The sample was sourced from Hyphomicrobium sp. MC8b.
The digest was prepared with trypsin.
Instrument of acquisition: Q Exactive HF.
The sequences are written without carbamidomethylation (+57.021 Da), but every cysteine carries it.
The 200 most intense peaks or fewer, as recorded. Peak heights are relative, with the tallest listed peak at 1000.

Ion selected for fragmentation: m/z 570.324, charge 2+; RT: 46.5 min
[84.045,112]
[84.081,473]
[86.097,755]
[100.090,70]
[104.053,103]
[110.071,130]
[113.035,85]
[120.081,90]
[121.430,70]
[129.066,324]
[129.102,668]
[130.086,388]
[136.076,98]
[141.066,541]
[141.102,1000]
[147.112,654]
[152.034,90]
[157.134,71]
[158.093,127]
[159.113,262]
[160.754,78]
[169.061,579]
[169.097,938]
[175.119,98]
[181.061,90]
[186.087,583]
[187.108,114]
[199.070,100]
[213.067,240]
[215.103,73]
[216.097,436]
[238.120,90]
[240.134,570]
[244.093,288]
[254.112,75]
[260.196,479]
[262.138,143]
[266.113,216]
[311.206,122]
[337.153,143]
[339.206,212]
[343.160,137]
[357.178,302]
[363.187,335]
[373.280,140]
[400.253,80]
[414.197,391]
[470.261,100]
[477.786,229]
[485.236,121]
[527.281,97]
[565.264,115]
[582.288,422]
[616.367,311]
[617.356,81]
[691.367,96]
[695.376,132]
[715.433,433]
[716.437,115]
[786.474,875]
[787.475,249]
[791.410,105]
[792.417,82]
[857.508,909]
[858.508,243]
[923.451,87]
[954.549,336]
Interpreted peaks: 147.112 (y1 +K), 260.196 (y2 +L), 373.280 (y3 +I), 616.367 (y5 +NE), 715.433 (y6 +V), 786.474 (y7 +A), 857.508 (y8 +A), 477.786 (y9(2+) +P), 186.087 (b2 +AN), 129.102 (y1-H2O), 130.086 (y1-NH3), 169.061 (b2-NH3), 266.113 (b3-NH3), 337.153 (b4-NH3), 158.093 (a2), 141.102 (internal PA-CO), 169.097 (internal PA), 216.097 (internal NE-CO), 240.134 (internal PAA), 244.093 (internal NE), 343.160 (internal VNE), 357.178 (internal NEI), 414.197 (internal AVNE), 470.261 (internal NEIL), 582.288 (internal PAAVNE), 84.045 (imm(E-H2O)), 84.081 (imm(K-NH3)), 86.097 (imm(L/I)), 716.437 (y6+i), 787.475 (y7+i), 858.508 (y8+i)
Putative IDs:
  ANPAAVNEILK: 99%
Molecular formula: C50H86N14O16
Bond coverage: 8 of 10
Source protein: Aspartyl/glutamyl-tRNA(Asn/Gln) amidotransferase subunit B (gatB, N0B592)
Position in protein: 478-488
Neutral mass: 1138.633 Da
Order taken from the database: A1-N2, N7-E8